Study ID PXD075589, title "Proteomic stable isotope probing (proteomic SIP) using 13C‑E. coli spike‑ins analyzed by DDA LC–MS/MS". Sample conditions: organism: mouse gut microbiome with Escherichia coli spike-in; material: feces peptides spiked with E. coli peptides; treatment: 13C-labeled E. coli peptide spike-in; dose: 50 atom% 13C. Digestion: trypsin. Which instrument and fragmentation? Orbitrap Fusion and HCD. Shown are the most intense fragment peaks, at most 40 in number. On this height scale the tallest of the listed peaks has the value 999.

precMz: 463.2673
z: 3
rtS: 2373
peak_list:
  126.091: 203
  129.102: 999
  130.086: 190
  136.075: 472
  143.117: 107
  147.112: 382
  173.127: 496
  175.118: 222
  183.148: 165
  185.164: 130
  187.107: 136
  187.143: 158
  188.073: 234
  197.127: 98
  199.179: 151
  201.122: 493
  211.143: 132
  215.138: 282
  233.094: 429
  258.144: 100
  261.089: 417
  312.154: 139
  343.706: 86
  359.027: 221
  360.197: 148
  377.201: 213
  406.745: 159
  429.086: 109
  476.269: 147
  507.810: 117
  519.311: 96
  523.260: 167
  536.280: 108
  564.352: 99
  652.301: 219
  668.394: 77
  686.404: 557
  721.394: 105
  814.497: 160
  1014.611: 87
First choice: MEISIKPIVTEK
Conf.: 99%
Other possibilities: none
Modifications: none; Precursor error: +0.6 ppm; Intensity explained: 45%; Cleavages seen: 7 of 11; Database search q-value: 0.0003; Neutral mass: 1386.780 Da
Assignments: y1-18 = 129.102 | y6 = 686.404 | a2 = 233.094 | b2 = 261.089 | y1 = 147.112 | y3 = 377.201 | y1-17 = 130.086 | y7 = 814.497 | y4 = 476.269 | y9(2+) = 507.810 | y2-18 = 258.144 | y10(2+) = 564.352 | y9 = 1014.611 | y6(2+) = 343.706 | y6-18 = 668.394